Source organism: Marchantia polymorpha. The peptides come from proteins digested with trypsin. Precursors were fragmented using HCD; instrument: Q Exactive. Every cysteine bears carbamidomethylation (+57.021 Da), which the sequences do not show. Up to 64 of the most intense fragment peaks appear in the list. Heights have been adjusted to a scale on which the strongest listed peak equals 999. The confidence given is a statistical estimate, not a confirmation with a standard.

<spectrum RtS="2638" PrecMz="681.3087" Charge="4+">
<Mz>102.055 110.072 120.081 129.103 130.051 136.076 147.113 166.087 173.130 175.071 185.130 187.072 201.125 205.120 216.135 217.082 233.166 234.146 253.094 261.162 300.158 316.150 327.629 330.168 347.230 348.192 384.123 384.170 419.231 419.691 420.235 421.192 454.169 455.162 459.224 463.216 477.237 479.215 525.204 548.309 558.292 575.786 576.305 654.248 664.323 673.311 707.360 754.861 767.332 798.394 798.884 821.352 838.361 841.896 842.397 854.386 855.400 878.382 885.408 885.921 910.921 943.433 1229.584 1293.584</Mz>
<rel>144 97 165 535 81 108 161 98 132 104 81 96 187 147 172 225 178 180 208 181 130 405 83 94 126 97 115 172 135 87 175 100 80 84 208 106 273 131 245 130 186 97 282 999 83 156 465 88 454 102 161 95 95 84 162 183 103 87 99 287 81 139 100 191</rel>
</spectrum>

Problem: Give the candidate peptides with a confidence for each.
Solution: DHSNAELADSSSSKPDNLM[Oxidation]GSTDLSK, probability 0.99

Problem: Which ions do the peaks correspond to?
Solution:
imm E 102.06
imm H 110.07
y1-H2O 129.10
y1 147.11
int. LS-CO 173.13
int. SS 175.07
int. LA 185.13
int. AD 187.07
int. LS 201.13
y2-H2O 216.14
int. TD 217.08
y2 234.15
b2 253.09
int. LAD 300.16
int. DLS 316.15
b6^2 327.63
int. TDL 330.17
y3 347.23
b7^2 384.17
b8^2 419.69
b4 454.17
b5 525.20
b6 654.25
y7 707.36
y14^2 754.86
b7 767.33
y15^2 798.39
b16^2 821.35
b8 838.36
y16^2 841.90
y16^2+i 842.40
y8 854.39
b17^2 878.38
y17^2 885.41
y12 1293.58

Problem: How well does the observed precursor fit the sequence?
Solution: m/z (calc) = 681.3082; error = +0.8 ppm.

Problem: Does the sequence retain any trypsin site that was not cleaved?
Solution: It has none.